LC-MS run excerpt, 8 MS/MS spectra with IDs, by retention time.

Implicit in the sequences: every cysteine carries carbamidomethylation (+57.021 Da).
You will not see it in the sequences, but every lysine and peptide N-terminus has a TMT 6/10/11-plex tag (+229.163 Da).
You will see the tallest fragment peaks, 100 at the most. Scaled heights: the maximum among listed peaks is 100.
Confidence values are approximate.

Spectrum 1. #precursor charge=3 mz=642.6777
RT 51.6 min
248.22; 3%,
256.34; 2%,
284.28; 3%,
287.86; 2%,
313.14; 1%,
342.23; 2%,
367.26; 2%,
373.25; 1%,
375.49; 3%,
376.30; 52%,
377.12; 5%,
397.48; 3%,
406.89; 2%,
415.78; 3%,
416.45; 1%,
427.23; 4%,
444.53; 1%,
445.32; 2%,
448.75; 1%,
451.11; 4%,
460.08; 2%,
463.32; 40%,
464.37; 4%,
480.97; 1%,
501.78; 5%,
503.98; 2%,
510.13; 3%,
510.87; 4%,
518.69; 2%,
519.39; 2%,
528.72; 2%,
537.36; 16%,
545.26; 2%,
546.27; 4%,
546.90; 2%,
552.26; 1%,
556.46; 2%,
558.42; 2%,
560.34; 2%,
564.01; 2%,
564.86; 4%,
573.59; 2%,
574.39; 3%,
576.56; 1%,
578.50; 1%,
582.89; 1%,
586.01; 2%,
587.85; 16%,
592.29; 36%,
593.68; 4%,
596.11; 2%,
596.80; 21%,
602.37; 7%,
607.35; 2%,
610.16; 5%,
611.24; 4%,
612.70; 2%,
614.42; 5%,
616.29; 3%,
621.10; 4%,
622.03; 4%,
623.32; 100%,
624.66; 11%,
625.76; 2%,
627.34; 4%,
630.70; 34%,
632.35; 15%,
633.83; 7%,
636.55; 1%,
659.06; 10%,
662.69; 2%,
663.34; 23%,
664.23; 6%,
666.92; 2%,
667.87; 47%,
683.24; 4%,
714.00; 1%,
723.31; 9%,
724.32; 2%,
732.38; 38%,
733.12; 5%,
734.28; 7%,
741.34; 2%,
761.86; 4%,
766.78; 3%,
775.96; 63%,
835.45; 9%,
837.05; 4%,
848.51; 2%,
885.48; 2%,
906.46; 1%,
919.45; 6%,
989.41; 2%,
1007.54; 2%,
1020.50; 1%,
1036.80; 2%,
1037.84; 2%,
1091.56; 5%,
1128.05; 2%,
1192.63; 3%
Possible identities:
1) GSQGTSTATATAAESK: 0.99
Marked peaks: 376.30: y1, 377.12: y1 isotope, 463.32: y2, 464.37: y2 isotope, 510.87: b9^2+, 537.36: b10-H2O^2+, 546.27: b10^2+, 574.39: y3-H2O, 587.85: b11-H2O^2+, 592.29: y3, 596.80: b11^2+, 623.32: b12-H2O^2+, 632.35: b12^2+ or a5, 633.83: y11^2+, 659.06: b13-H2O^2+, 663.34: y4, 664.23: y4 isotope, 667.87: b13^2+, 723.31: b14-H2O^2+, 732.38: b14^2+, 775.96: b15^2+, 835.45: y6, 848.51: b7, 919.45: b8, 1007.54: y8, 1020.50: b9, 1091.56: b10, 1192.63: b11

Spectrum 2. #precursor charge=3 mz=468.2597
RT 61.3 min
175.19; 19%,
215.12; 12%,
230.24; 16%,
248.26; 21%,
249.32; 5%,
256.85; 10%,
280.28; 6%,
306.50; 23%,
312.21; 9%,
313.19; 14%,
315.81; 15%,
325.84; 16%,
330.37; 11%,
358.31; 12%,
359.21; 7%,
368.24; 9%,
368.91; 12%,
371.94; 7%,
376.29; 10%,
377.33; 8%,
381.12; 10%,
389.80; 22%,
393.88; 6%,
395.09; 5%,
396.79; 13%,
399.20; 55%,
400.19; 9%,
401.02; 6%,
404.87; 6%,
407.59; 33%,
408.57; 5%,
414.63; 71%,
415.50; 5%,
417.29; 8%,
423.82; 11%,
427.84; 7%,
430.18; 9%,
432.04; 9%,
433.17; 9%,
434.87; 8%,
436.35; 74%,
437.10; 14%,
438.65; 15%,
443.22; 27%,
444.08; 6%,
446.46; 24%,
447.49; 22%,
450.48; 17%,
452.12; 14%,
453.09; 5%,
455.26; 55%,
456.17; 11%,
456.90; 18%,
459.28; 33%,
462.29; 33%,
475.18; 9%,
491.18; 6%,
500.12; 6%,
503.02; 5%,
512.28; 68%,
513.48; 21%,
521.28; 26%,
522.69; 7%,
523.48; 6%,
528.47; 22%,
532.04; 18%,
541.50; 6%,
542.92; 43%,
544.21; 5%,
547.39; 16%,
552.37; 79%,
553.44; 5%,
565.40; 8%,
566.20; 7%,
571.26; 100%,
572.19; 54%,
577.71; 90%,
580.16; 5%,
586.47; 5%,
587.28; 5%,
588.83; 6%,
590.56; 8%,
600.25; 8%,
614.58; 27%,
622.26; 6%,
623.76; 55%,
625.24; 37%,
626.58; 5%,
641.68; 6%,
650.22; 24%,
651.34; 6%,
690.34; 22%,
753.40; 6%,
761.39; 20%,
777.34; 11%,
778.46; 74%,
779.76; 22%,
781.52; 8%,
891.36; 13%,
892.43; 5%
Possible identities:
1) QYEQILSHR: 0.99
Marked peaks: 175.19: y1, 256.85: y4^2+, 312.21: y2, 313.19: y5^2+, 358.31: b1, 389.80: b4^2+, 399.20: y3, 400.19: y3 isotope, 446.46: b5^2+, 462.29: prec-H2O^3+, 512.28: y4, 521.28: b2, 622.26: a3, 625.24: y5, 753.40: y6, 778.46: b4

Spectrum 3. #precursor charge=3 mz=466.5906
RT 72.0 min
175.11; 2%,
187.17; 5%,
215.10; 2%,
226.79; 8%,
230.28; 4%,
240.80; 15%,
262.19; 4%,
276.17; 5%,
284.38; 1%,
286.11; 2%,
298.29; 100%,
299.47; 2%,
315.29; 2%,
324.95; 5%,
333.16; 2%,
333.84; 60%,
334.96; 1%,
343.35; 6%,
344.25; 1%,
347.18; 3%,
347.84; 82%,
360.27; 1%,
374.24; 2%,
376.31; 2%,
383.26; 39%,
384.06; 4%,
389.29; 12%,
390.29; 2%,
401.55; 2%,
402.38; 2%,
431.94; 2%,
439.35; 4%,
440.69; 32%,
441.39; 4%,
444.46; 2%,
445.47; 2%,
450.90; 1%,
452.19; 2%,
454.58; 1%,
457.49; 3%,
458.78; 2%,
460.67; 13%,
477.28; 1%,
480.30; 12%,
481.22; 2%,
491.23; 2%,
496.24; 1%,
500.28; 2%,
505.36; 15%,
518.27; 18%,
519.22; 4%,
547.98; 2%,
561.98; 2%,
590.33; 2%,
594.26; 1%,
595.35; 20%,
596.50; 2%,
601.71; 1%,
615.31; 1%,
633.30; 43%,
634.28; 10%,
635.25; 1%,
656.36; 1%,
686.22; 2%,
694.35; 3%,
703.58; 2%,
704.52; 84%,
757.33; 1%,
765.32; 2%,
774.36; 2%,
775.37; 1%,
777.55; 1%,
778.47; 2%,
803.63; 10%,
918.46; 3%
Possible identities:
1) LHDVADEITR: 0.99
Marked peaks: 175.11: y1, 240.80: b2^2+, 276.17: y2, 298.29: b3^2+, 315.29: a1, 343.35: b1, 347.84: b4^2+, 374.24: b5-H2O^2+, 383.26: b5^2+, 389.29: y3, 390.29: y3 isotope, 402.38: y7^2+, 440.69: b6^2+, 460.67: prec-H2O^3+, 480.30: b2, 481.22: b2 isotope, 505.36: b7^2+, 518.27: y4, 561.98: b8^2+, 595.35: b3, 596.50: b3 isotope, 633.30: y5, 634.28: y5 isotope, 694.35: b4, 704.52: y6, 803.63: y7, 918.46: y8

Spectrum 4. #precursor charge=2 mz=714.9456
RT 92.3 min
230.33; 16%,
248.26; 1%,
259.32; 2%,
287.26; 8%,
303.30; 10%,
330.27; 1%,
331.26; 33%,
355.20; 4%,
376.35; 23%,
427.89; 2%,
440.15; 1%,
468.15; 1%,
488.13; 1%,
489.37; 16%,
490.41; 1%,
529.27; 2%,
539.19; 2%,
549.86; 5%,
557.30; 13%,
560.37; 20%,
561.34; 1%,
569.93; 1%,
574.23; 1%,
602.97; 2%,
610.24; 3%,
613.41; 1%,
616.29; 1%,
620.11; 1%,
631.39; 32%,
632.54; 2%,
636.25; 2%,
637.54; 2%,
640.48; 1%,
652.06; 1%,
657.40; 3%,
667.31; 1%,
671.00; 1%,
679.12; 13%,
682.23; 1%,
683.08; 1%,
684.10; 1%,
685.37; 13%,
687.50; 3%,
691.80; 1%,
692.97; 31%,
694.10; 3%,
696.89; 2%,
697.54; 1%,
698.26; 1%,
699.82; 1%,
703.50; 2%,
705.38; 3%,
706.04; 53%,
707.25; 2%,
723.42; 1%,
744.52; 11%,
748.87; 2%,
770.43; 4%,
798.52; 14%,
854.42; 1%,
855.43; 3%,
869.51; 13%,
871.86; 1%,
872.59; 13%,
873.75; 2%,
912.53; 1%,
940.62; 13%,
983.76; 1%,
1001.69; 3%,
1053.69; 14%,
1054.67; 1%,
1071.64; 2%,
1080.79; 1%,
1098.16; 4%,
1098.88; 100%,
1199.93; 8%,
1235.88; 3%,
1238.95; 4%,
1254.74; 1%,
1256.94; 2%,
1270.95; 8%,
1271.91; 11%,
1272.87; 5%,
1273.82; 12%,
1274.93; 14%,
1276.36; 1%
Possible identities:
1) TPEQIAALK: 0.99
Marked peaks: 303.30: a1, 331.26: b1, 376.35: y1, 489.37: y2, 490.41: y2 isotope, 529.27: a3, 549.86: y8^2+, 557.30: b3, 560.37: y3, 561.34: y3 isotope, 631.39: y4, 632.54: y4 isotope, 657.40: a4, 685.37: b4, 706.04: prec-H2O^2+, 744.52: y5, 770.43: a5, 798.52: b5, 869.51: b6, 872.59: y6, 873.75: y6 isotope, 940.62: b7, 1001.69: y7, 1053.69: b8, 1054.67: b8 isotope, 1098.88: y8

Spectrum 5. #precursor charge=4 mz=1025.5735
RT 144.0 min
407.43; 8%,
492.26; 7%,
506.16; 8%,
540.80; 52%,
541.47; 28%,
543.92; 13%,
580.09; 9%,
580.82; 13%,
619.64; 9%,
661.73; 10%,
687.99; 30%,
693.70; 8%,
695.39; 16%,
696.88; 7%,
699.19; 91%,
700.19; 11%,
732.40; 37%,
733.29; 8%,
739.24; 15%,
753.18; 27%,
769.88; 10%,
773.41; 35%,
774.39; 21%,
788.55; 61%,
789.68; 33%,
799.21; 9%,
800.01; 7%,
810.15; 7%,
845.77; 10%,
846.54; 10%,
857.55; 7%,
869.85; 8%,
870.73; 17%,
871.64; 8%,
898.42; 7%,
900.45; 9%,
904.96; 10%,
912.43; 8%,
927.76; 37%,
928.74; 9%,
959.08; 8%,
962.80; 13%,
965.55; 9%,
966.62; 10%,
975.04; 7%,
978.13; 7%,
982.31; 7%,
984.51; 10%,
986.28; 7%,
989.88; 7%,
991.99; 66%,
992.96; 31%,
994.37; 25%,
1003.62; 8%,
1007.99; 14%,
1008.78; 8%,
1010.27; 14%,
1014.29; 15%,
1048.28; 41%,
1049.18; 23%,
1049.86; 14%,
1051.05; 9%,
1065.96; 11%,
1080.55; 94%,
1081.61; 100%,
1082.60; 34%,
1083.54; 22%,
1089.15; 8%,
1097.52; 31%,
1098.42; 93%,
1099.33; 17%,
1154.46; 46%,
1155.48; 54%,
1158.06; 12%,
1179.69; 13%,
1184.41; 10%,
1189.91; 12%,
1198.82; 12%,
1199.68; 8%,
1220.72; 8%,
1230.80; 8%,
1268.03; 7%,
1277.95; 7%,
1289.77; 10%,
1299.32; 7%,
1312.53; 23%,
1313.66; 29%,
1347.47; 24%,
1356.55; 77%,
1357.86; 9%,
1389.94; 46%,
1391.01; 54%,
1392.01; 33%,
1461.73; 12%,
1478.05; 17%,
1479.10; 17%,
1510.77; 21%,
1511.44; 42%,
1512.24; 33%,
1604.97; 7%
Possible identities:
1) KLVTGETGEMAYDQLVISTGASPIVPPLPGLPHPR: 0.99
Marked peaks: 492.26: y9^2+, 506.16: y4, 540.80: y10^2+, 543.92: b6^2+, 695.39: y13^2+, 753.18: b10^2+, 773.41: y7, 774.39: y7 isotope, 788.55: b11^2+, 900.45: b4, 927.76: b13^2+, 966.62: y9-NH3, 991.99: b14^2+, 1048.28: b15^2+ or y30^3+, 1080.55: y10, 1097.52: b16^2+, 1154.46: b17^2+, 1179.69: y11, 1312.53: b21^2+, 1389.94: y13, 1510.77: b25^2+, 1604.97: y16

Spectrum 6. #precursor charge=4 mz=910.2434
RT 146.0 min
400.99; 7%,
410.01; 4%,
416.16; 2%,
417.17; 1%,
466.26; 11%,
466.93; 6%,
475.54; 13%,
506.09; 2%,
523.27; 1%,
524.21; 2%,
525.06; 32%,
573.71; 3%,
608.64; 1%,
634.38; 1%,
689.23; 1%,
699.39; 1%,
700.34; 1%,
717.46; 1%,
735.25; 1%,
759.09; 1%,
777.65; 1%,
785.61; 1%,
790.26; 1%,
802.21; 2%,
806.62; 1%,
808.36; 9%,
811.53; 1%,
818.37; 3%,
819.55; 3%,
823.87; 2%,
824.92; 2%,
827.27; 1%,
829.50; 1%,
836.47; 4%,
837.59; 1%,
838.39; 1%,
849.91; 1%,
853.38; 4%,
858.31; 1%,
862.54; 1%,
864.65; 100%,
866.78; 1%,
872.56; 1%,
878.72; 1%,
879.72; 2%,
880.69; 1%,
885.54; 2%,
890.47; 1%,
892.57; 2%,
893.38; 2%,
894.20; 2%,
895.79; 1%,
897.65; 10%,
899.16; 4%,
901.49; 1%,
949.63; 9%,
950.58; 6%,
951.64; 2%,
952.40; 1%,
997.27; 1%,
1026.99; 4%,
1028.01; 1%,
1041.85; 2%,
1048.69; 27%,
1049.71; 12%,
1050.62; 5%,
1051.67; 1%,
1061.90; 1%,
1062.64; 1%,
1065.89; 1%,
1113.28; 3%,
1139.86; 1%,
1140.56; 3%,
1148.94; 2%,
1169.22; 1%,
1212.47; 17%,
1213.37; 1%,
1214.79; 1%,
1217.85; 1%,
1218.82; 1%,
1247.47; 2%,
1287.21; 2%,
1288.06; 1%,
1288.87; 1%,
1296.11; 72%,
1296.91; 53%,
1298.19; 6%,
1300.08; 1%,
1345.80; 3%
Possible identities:
1) LYQTTLVPAPTTAGENVFEVQIHSIAPGDALR: 0.90
Marked peaks: 475.54: b6^2+, 525.06: b7^2+, 808.36: y23^3+ or a5, 836.47: b5, 837.59: b5 isotope, 949.63: b6, 950.58: b6 isotope, 1048.69: b7, 1049.71: b7 isotope, 1247.47: y24^2+, 1296.11: y25^2+

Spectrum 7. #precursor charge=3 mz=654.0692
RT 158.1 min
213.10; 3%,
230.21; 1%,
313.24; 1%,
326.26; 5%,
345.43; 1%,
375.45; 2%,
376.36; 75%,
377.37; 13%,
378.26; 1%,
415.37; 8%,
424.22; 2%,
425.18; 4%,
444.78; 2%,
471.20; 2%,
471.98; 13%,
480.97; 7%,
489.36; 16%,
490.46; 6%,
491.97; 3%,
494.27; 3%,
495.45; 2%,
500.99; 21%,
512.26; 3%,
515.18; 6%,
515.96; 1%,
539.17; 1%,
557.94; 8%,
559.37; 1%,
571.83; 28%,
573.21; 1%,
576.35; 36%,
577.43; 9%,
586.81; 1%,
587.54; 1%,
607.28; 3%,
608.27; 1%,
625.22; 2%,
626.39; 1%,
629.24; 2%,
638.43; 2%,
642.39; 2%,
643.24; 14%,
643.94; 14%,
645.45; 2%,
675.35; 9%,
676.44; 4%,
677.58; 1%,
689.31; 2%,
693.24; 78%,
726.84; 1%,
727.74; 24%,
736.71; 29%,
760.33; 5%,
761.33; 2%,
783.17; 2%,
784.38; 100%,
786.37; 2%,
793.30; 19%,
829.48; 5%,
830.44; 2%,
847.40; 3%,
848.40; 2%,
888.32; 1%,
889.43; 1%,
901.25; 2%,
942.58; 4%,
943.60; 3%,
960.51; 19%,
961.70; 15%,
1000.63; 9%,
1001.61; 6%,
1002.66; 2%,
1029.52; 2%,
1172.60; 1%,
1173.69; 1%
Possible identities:
1) QAFLASLPDLVSLK: 0.99
Marked peaks: 376.36: y1, 377.37: y1 isotope, 471.98: b7-H2O^2+, 480.97: b7^2+, 489.36: y2, 490.46: y2 isotope, 491.97: y7-H2O^2+, 500.99: y7^2+, 576.35: y3 or b3, 643.24: b10^2+, 675.35: y4, 676.44: y4 isotope, 689.31: b4, 693.24: y11^2+ or b11^2+, 736.71: b12^2+, 760.33: b5, 761.33: b5 isotope, 784.38: b13-H2O^2+, 793.30: b13^2+ or y13-H2O^2+, 829.48: b6-H2O, 847.40: b6, 848.40: b6 isotope, 942.58: b7-H2O, 943.60: b7-H2O isotope, 960.51: b7, 1000.63: y7, 1001.61: y7 isotope

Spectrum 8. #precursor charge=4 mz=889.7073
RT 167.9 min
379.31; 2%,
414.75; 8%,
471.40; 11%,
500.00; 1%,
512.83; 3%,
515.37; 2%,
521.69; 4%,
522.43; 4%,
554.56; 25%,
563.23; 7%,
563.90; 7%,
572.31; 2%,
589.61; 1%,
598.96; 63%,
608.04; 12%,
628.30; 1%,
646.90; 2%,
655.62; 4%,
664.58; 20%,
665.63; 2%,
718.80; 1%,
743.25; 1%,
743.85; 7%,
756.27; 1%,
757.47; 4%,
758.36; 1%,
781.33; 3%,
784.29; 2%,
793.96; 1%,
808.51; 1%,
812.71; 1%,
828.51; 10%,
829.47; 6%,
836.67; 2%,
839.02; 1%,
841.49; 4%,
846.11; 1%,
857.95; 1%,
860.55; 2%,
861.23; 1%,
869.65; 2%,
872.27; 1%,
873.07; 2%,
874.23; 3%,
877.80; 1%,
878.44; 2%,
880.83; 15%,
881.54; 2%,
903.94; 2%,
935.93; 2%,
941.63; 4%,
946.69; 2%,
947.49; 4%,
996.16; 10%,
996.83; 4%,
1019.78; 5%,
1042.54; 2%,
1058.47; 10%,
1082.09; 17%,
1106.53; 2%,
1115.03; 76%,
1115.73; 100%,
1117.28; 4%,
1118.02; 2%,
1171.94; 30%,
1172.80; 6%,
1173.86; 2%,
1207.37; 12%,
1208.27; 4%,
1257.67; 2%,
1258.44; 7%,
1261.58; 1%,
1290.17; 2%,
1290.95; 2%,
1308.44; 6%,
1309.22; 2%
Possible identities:
1) LTALEALTTALPDFAEQSTQALDAHSPEETR: 0.90
Marked peaks: 414.75: b6^2+, 471.40: b7^2+, 608.04: b10^2+, 664.58: b11^2+, 757.47: b5, 758.36: b5 isotope, 828.51: b6, 829.47: b6 isotope, 941.63: b7, 1115.03: y20^2+, 1171.94: y21^2+, 1207.37: y22^2+, 1257.67: y23^2+, 1258.44: b22^2+, 1308.44: y24^2+

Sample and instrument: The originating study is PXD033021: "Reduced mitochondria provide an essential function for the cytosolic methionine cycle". The sample was prepared from Paratrimastix pyriformis. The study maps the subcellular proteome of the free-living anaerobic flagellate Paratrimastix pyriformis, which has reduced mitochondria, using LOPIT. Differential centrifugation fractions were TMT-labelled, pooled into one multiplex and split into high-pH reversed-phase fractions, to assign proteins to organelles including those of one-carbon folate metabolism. Conditions of this sample: material: cells; tmt channels: differential centrifugation subcellular fractions (LOPIT). The protease used was trypsin. Instrument: Orbitrap Fusion, CID. Fragments were measured at unit resolution, so match them within 0.5 m/z.